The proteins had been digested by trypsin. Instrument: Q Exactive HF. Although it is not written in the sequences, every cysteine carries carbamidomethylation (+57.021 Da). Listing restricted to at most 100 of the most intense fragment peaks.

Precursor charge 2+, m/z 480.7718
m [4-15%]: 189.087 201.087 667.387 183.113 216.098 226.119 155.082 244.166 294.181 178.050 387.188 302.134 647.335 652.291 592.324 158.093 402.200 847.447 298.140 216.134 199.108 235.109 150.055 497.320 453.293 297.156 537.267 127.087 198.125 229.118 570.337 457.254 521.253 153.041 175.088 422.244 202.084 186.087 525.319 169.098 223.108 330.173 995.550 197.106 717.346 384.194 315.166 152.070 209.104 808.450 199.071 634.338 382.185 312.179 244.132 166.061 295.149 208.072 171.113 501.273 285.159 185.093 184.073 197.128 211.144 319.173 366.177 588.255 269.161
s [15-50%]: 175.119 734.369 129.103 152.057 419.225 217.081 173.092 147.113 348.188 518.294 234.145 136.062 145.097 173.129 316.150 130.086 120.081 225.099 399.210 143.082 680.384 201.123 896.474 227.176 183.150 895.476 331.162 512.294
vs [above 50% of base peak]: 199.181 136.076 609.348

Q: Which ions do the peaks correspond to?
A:
| m/z | ion |
|---|---|
| 147.113 | y1 |
| 234.145 | y2 |
| 348.188 | y3 |
| 419.225 | y4 |
| 518.294 | y5 |
| 647.335 | y6 |
| 734.369 | y7 |
| 847.447 | y8 |
| 227.176 | b2 |
| 129.103 | y1-H2O |
| 130.086 | y1-NH3 |
| 216.134 | y2-H2O |
| 331.162 | y3-NH3 |
| 402.200 | y4-NH3 |
| 315.166 | y6-H2O++ |
| 717.346 | y7-NH3 |
| 199.181 | a2 |
| 298.140 | int(SEV-H2O) |
| 316.150 | int(SEV) |
| 387.188 | int(SEVA) |

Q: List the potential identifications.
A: {"LLSEVANSK": "high, 99%"}

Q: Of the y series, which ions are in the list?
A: y1, y2, y3, y4, y5, y6, y7 and y8.